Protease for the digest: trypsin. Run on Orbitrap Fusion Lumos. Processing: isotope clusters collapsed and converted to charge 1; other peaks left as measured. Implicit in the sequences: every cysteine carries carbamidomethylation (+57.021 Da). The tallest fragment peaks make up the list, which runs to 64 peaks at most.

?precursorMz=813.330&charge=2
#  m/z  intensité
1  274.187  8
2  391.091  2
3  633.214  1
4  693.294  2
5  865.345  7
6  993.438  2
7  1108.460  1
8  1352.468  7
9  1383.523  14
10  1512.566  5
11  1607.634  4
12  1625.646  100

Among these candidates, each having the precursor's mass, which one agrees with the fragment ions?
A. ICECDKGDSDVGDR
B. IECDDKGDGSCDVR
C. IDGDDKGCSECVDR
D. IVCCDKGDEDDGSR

IECDDKGDGSCDVR, candidate B. b and y ions with a match: 1 for A, 9 for B, 1 for C and 1 for D.

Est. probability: 99%
Matched peaks: y2 274.187 | int. CDD 391.091 | b5 633.214 | y6 693.294 | y8 865.345 | y9 993.438 | y10 1108.460 | b12 1352.468 | y12 1383.523 | y13 1512.566 | parent 1625.646